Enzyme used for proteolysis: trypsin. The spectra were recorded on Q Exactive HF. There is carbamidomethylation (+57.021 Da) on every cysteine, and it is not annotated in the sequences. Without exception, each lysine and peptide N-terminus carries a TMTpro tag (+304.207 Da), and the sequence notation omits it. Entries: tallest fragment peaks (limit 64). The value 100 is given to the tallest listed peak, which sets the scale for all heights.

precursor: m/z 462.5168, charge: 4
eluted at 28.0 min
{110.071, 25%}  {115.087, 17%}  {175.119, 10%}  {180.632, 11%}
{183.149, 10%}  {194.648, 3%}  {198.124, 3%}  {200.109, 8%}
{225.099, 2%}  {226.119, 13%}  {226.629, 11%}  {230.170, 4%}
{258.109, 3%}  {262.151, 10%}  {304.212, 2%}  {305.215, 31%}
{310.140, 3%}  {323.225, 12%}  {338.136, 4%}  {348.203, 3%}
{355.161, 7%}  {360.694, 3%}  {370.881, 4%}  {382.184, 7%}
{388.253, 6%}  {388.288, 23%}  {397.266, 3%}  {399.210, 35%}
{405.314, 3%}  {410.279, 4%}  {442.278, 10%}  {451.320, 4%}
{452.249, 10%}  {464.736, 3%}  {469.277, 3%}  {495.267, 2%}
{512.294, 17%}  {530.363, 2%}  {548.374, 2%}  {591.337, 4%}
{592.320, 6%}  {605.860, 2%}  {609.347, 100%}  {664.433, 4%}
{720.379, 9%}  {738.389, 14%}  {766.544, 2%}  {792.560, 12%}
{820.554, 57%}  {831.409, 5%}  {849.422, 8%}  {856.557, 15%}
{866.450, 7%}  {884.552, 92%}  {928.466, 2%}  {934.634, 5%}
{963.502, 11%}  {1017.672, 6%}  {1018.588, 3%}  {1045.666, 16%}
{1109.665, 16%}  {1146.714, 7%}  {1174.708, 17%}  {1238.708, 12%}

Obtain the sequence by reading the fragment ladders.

A neutral mass of 1846.038 Da follows from the precursor at m/z 462.5168 with charge 4+.

Take water plus a proton (19.018) as the start and read the y series from the C-terminus:
y1 175.119: +156.101 = R
y2 262.151: +87.032 = S
y3 399.210: +137.059 = H
y4 512.294: +113.084 = L/I
y5 609.347: +97.053 = P
y6 738.389: +129.042 = E
y7 866.450: +128.061 = Q
y8 963.502: +97.052 = P
Difference between MH+ and the last y ion: 883.54 = a gap that could be K(+304.21) + M(+15.99), after taking off the terminal +304.21

b series, N-terminal residue first, counted from a proton (1.007):
b1 452.249: +451.242 = M(+15.99) with the terminal +304.21
b2 884.552: +432.303 = K(+304.21)
b4 1109.665: +225.113 = a gap that could be P + Q
b5 1238.708: +129.043 = E

With a calculated mass of 1846.038 Da, M(+15.99)KPQEPIHSR is the matched peptide. The ladders do not distinguish L from I.

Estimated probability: 99%
Assignments: 110.071 (imm. H); 175.119 (y1); 198.124 (int(PQ-CO)); 200.109 (y3^2); 225.099 (int(HS)); 226.119 (int(PQ)); 258.109 (int(QE)); 262.151 (y2); 305.215 (cleaved tag); 348.203 (int(PIH)); 355.161 (int(PQE)); 360.694 (y6-H2O^2); 382.184 (y3-NH3); 399.210 (y3); 452.249 (b1); 495.267 (y4-NH3); 512.294 (y4); 530.363 (int(KP)); 591.337 (y5-H2O); 592.320 (y5-NH3); 609.347 (y5); 720.379 (y6-H2O); 738.389 (y6); 820.554 (b2-CH4SO); 849.422 (y7-NH3); 856.557 (a2); 866.450 (y7); 884.552 (b2); 963.502 (y8); 1045.666 (b4-CH4SO); 1109.665 (b4); 1174.708 (b5-CH4SO); 1238.708 (b5)